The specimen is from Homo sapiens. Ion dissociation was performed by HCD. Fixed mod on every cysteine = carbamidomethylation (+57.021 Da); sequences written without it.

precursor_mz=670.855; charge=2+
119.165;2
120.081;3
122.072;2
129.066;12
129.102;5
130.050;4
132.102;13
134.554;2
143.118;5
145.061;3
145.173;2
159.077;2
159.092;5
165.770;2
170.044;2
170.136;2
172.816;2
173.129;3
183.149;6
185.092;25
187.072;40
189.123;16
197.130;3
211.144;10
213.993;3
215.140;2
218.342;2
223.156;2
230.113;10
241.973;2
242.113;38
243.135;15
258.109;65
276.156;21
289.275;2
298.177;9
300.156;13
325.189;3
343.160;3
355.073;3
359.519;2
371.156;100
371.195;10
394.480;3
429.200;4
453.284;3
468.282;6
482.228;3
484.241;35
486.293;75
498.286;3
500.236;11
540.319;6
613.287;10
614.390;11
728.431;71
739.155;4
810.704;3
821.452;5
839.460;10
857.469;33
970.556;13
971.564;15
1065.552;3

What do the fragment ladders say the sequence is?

Since the precursor at m/z 670.855 has charge 2+, its neutral mass is 1339.695 Da.

y series from the C-terminal end, starting value H2O + H+ (19.018):
y1 132.102: +113.084 = L/I
y2 189.123: +57.021 = G
y3 276.156: +87.033 = S
y5 486.293: +210.137 = a gap consistent with L/I + P
y6 614.390: +128.097 = K
y(n) 728.431: +114.041 = possibly N, or G + G
y(n) 857.469: +129.038 = E
y(n) 970.556: +113.087 = L/I
MH+ - last y ion: 370.15 = an unresolved gap

b series from the N-terminal end, starting value H+ (1.007):
b2 185.092: +184.085 = a gap consistent with P + S
b3 242.113: +57.021 = G
b4 371.156: +129.043 = E
b5 484.241: +113.085 = L/I
b6 613.287: +129.046 = E
b(n) 1065.552: +452.265 = an unresolved gap
MH+ less water exceeds the last b ion by 257.14, corresponding to a gap consistent with E + K, or R + T

Reading, N- to C-terminus: {184.085}GELE{114.041}K{210.137}SGL (unresolved stretches are given as masses). Any L could be I.

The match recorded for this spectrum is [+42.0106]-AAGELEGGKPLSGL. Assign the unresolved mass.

The gap of 184.085 is [+42.0106]-AA, calculated 184.085.
The gap of 114.041 is GG, calculated 114.043.
The gap of 210.137 is PL, calculated 210.137.
Total: 1339.698 Da calculated, 1339.695 Da from the precursor.

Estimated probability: 99%
Fragment annotation:
int AG	129.07
y1	132.10
int SG	145.06
int GE-CO	159.08
int PL-CO	183.15
b2	185.09
int GE	187.07
y2	189.12
int PL	211.14
int EL-CO	215.14
b3	242.11
int EL	243.14
int AGE	258.11
y3	276.16
int PLS	298.18
int GEL	300.16
a4	343.16
b4	371.16
int AGEL	371.20
int GELE	429.20
y5-H2O	468.28
b5	484.24
y5	486.29
b6	613.29
y6	614.39
y8	728.43
y9-H2O	839.46
y9	857.47
y10	970.56
y10 isotope	971.56
b11	1065.55